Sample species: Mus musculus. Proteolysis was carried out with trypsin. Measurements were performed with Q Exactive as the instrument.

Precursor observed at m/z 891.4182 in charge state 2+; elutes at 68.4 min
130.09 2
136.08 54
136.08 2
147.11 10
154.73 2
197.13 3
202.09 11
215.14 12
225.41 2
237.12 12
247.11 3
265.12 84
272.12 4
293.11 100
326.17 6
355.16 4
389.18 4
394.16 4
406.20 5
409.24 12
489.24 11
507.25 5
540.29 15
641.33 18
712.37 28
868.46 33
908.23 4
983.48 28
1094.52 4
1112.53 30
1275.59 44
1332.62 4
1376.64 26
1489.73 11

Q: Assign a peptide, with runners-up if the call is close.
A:
* YEITYEDGVATMYVK (near certain)

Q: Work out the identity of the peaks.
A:
| m/z | ion |
|---|---|
| 147.11 | y1 |
| 409.24 | y3 |
| 540.29 | y4 |
| 641.33 | y5 |
| 712.37 | y6 |
| 868.46 | y8 |
| 983.48 | y9 |
| 1112.53 | y10 |
| 1275.59 | y11 |
| 1376.64 | y12 |
| 1489.73 | y13 |
| 293.11 | b2 |
| 406.20 | b3 |
| 507.25 | b4 |
| 130.09 | y1-NH3 |
| 1094.52 | y10-H2O |
| 489.24 | b4-H2O |
| 265.12 | a2 |
| 197.13 | int(IT-H2O) |
| 215.14 | int(IT) |
| 272.12 | int(DGV) |
| 394.16 | int(TYE) |
| 136.08 | immonium Y |